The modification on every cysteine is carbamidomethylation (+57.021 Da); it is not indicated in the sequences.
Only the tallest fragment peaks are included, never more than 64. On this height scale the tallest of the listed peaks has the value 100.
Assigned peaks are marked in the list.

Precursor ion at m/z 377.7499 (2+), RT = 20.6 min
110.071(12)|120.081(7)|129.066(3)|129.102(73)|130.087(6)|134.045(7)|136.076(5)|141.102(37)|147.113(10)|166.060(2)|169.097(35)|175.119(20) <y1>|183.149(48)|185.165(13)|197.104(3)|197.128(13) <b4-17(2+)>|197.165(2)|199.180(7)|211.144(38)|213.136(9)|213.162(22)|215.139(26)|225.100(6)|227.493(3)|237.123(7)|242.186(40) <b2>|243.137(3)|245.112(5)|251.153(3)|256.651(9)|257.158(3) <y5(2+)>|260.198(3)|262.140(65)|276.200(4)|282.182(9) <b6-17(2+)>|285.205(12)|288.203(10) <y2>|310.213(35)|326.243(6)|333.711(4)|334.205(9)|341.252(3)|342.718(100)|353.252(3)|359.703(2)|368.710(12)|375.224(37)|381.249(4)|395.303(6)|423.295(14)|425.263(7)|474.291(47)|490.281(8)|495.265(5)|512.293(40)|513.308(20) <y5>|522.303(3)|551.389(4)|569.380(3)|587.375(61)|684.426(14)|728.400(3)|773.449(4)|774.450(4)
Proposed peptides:
#1 KLPAGIR, 0.75
#2 something else, 0.25
Neutral mass: 753.485 Da
Probable second peptide in the scan: APLVLKD, 2+, precursor 378.24. Ions: y1 134.045, b2 169.097, y2 262.140, y3 375.224, b4 381.249, y4 474.291, y5 587.375, y6 684.426

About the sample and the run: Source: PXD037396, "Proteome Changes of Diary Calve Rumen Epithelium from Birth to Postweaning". Sample organism: Bos taurus. The sample: strain: Holstein; material: rumen epithelium. The proteins underwent trypsin digestion. Peptides were fragmented with HCD and the spectra were recorded on Q Exactive HF.